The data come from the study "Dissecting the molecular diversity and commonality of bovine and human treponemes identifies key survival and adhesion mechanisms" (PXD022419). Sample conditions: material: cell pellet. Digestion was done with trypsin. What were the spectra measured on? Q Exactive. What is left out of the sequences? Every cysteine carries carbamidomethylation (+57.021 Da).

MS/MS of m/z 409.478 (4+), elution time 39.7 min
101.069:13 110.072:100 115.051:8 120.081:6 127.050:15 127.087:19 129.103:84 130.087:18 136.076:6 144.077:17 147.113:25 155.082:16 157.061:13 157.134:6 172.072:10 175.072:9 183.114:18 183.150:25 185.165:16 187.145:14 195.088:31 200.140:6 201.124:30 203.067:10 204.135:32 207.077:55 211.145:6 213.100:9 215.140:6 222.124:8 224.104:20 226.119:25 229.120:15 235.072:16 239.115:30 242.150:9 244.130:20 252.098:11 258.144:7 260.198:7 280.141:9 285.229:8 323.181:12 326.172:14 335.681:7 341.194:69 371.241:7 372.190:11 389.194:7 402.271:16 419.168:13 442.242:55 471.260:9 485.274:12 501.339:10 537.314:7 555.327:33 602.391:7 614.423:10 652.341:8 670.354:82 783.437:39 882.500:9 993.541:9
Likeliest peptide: NGPIDKQVLDLTHGK
Probability: 99%
Mods: none | Molecular formula: C71H119N21O23 | Calculated monoisotopic mass: 1633.8788 Da | Explained intensity: 71% | Backbone bonds with an ion: 9 of 14 | Observed mass: 1633.883 Da | Residues the ladder does not order: N1-G2, P3-Q7
Matched peaks: 147.11: y_1; 204.14: y_2; 341.19: y_3; 442.24: y_4; 555.33: y_5; 670.35: y_6; 335.68: y_6²⁺; 783.44: y_7; 882.50: y_8; 172.07: b_2; 129.10: y_1-H2O; 130.09: y_1-NH3; 323.18: y_3-H2O; 537.31: y_5-H2O; 652.34: y_6-H2O; 993.54: y_9-NH3; 252.10: b_3-NH3; 144.08: a_2; 127.09: internal GP-CO; 155.08: internal GP; 183.15: internal PI-CO; 187.15: internal LT-CO; 195.09: internal HG; 201.12: internal ID-CO; 211.15: internal PI; 215.14: internal LT; 229.12: internal ID; 239.12: internal TH; 244.13: internal DK; 326.17: internal PID; 372.19: internal DKQ; 471.26: internal DKQV; 485.27: internal IDKQ; 110.07: immonium H